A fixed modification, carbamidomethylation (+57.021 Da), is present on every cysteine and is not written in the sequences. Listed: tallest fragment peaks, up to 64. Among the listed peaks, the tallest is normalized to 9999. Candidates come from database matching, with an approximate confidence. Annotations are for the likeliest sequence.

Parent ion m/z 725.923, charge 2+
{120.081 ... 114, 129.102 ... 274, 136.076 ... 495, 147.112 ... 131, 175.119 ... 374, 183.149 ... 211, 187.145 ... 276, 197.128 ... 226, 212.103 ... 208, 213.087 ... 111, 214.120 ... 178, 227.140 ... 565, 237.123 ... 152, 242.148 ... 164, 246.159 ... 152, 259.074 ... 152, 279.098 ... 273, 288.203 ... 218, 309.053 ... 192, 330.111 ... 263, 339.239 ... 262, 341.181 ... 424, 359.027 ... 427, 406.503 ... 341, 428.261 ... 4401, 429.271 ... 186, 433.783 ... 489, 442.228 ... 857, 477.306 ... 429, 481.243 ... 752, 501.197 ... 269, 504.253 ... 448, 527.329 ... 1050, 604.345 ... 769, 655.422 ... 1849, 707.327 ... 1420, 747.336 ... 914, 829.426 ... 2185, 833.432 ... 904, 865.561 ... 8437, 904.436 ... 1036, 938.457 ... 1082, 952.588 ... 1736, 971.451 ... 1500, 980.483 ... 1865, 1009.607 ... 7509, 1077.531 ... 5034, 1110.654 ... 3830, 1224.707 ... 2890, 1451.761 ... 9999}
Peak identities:
175.119 y1
428.261 y4
527.329 y5
655.422 y6
865.561 y8
952.588 y9
1009.607 y10
1110.654 y11
1224.707 y12
227.140 b2
341.181 b3
442.228 b4
604.345 y12-NH3²⁺
481.243 b5-H2O
197.128 internal VP
214.120 internal VN
339.239 internal PIK
Possible sequences:
#1 (+27.99)-VVNTGSPIKVPVGR: 90%
PTMs: formylation on the N-terminus | Formula: C64H111N19O19 | Backbone bonds with an ion: 9 of 13 | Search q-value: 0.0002 | Organism: Chlamydomonas reinhardtii | Observed mass: 1449.831 Da | Order not fixed by the main ion series: V1-V2, P7-I8, P11-G13

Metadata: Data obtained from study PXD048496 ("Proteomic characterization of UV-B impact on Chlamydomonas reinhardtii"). Sample origin: Chlamydomonas reinhardtii. Digestion of the proteins employed trypsin. Instrument of acquisition: Q Exactive HF.